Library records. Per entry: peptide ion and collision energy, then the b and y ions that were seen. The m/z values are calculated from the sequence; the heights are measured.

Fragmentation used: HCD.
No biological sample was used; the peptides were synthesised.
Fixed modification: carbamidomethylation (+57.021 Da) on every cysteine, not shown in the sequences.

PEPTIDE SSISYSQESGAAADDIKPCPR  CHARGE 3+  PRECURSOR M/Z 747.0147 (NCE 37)
175.0713, 18 [b2]
175.1190, 9 [y1]
272.1717, 17 [y2]
288.1554, 11 [b3]
329.1787, 4 [y5^2]
375.1874, 12 [b4]
432.2024, 7 [y3]
443.2342, 3 [y7^2]
500.7477, 3 [y8^2]
529.2551, 100 [y4]
536.2662, 7 [y9^2]
571.7848, 10 [y10^2]
607.3033, 6 [y11^2]
635.8141, 10 [y12^2]
657.3501, 36 [y5]
679.3301, 16 [y13^2]
743.8514, 6 [y14^2]
770.4341, 42 [y6]
851.3967, 7 [y16^2]
885.4611, 29 [y7]
976.4443, 3 [y18^2]
984.4362, 3 [b19^2]
1000.4880, 29 [y8]
1071.5251, 34 [y9]
1142.5623, 33 [y10]
1213.5994, 11 [y11]
1270.6208, 20 [y12]
1357.6528, 25 [y13]
1486.6954, 13 [y14]

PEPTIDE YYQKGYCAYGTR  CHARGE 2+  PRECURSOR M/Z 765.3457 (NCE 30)
175.1190, 2 [y1]
327.1339, 19 [b2]
333.1881, 6 [y3]
455.1925, 12 [b3]
496.2514, 6 [y4]
538.2531, 13 [y9^2]
567.2885, 7 [y5]
583.2875, 2 [b4]
602.2824, 14 [y10^2]
640.3090, 2 [b5]
683.8141, 15 [y11^2]
727.3192, 16 [y6]
890.3825, 16 [y7]
947.4040, 100 [y8]
1075.4989, 40 [y9]
1203.5575, 18 [y10]

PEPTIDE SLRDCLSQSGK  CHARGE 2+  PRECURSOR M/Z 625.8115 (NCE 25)
147.1128, 33 [y1]
201.1234, 12 [b2]
204.1343, 68 [y2]
291.1663, 100 [y3]
357.2245, 19 [b3]
416.7027, 4 [b7^2]
419.2249, 19 [y4]
472.2514, 34 [b4]
480.7320, 8 [b8^2]
506.2569, 43 [y5]
524.2480, 10 [b9^2]
525.7535, 11 [y9^2]
552.7587, 5 [b10^2]
582.2955, 6 [y10^2]
619.3409, 8 [y6]
632.2820, 13 [b5]
745.3661, 48 [b6]
779.3716, 35 [y7]
832.3982, 35 [b7]
894.3986, 17 [y8]
960.4567, 80 [b8]
1047.4888, 55 [b9]
1050.4996, 5 [y9]
1104.5103, 54 [b10]

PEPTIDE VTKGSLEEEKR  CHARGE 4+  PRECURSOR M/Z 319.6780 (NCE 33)
152.1106, 2 [y2^2]
175.1190, 66 [y1]
201.1234, 8 [b2]
216.6319, 2 [y3^2]
281.1532, 2 [y4^2]
303.2139, 71 [y2]
345.6745, 8 [y5^2]
359.1963, 3 [y9^3]
386.2398, 4 [b4]
402.2165, 19 [y6^2]
432.2565, 43 [y3]
445.7325, 11 [y7^2]
474.2433, 21 [y8^2]
538.2908, 7 [y9^2]
561.2991, 84 [y4]
690.3417, 100 [y5]
803.4258, 19 [y6]
890.4578, 4 [y7]
947.4792, 13 [y8]

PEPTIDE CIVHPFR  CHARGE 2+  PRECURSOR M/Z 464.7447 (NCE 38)
175.1190, 63 [y1]
274.1220, 37 [b2]
278.6532, 18 [y4^2]
322.1874, 9 [y2]
419.2401, 100 [y3]
556.2991, 50 [y4]
655.3674, 68 [y5]
768.4515, 6 [y6]

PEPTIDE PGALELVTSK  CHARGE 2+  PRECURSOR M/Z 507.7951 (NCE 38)
147.1128, 36 [y1]
155.0815, 86 [b2]
226.1186, 100 [b3]
234.1448, 47 [y2]
335.1925, 83 [y3]
339.2027, 23 [b4]
434.2609, 38 [y4]
468.2453, 31 [b5]
547.3450, 31 [y5]
581.3293, 27 [b6]
676.3876, 32 [y6]
680.3978, 5 [b7]
789.4716, 19 [y7]
860.5088, 21 [y8]
917.5302, 65 [y9]

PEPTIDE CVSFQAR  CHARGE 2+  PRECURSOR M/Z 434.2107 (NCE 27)
175.1190, 6 [y1]
246.1561, 4 [y2]
260.1064, 11 [b2]
304.6612, 1 [y5^2]
347.1384, 4 [b3]
374.2146, 6 [y3]
521.2831, 12 [y4]
608.3151, 100 [y5]
707.3835, 8 [y6]

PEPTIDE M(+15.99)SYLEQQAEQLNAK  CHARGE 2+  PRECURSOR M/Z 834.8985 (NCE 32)
147.1128, 24 [y1]
218.1499, 18 [y2]
235.0747, 89 [b2]
332.1928, 32 [y3]
398.1380, 100 [b3]
445.2769, 22 [y4]
511.2221, 9 [b4]
573.3355, 18 [y5]
640.2647, 8 [b5]
702.3781, 23 [y6]
773.4152, 41 [y7]
901.4738, 23 [y8]
1029.5323, 21 [y9]
1158.5750, 47 [y10]
1271.6591, 15 [y11]
1434.7223, 10 [y12]

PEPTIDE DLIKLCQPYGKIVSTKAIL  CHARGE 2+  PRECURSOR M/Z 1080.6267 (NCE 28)
229.1183, 14 [b2]
342.2024, 13 [b3]
444.3181, 9 [y4]
470.2973, 5 [b4]
545.3657, 4 [y5]
583.3813, 17 [b5]
632.3978, 10 [y6]
715.3972, 4 [b12^2]
731.4662, 5 [y7]
743.4120, 10 [b6]
764.9315, 5 [b13^2]
808.4474, 2 [b14^2]
845.9816, 2 [y15^2]
858.9713, 4 [b15^2]
871.4706, 17 [b7]
910.0291, 12 [y16^2]
923.0188, 43 [b16^2]
958.5374, 81 [b17^2]
966.5712, 4 [y17^2]
1015.0793, 100 [b18^2]
1023.1132, 6 [y18^2]
1029.6666, 2 [y10]
1131.5867, 2 [b9]
1289.7827, 10 [y12]
1316.7031, 3 [b11]
1417.8413, 1 [y13]
1429.7872, 2 [b12]
1528.8556, 2 [b13]

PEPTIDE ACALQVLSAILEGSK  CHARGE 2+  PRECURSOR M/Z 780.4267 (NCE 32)
147.1128, 12 [y1]
232.0750, 50 [b2]
234.1448, 10 [y2]
291.1663, 21 [y3]
303.1122, 100 [b3]
416.1962, 21 [b4]
420.2089, 19 [y4]
533.2930, 36 [y5]
544.2548, 13 [b5]
643.3232, 15 [b6]
646.3770, 18 [y6]
717.4141, 27 [y7]
756.4073, 3 [b7]
804.4462, 65 [y8]
917.5302, 70 [y9]
1016.5986, 45 [y10]
1144.6572, 27 [y11]
1257.7413, 15 [y12]
1328.7784, 10 [y13]